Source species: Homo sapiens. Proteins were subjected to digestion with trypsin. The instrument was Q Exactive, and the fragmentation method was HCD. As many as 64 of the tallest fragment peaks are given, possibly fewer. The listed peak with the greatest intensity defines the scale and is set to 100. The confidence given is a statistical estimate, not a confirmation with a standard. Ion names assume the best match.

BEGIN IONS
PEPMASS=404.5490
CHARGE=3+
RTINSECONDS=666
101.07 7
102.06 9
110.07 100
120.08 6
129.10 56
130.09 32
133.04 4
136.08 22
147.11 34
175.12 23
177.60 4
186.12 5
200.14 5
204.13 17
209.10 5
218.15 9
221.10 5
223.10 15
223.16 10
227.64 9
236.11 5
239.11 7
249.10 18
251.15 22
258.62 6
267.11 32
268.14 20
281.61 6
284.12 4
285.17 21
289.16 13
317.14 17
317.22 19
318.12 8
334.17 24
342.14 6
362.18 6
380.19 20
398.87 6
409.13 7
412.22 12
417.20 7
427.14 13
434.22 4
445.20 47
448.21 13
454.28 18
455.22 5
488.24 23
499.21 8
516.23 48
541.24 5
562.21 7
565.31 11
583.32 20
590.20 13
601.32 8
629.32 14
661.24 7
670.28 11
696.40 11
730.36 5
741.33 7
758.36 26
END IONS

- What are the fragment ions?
  147.11: y1 +K, 204.13: y2 +G, 317.22: y3 +L, 454.28: y4 +H, 227.64: y4^2+, 583.32: y5 +E, 696.40: y6 +L, 317.14: b2 +RC[Carbamidomethyl], 445.20: b3 +Q, 223.10: b3^2+, 516.23: b4 +A, 258.62: b4^2+, 629.32: b5 +L, 758.36: b6 +E, 448.21: b7^2+ +H, 129.10: y1-H2O, 130.09: y1-NH3, 186.12: y2-H2O, 565.31: y5-H2O, 499.21: b4-NH3, 741.33: b6-NH3, 417.20: a3, 488.24: a4, 601.32: a5, 730.36: a6, 398.87: p-NH3^3+, 223.16: internal-HL-CO, 239.11: internal-EH-CO, 249.10: internal-EH-H2O, 251.15: internal-HL, 267.11: internal-EH, 362.18: internal-LEH-H2O, 380.19: internal-LEH, 101.07: immonium Q, 102.06: immonium E, 110.07: immonium H, 133.04: immonium C(cam)

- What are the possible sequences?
  RC[Carbamidomethyl]QALEHLGK
How sure: 99%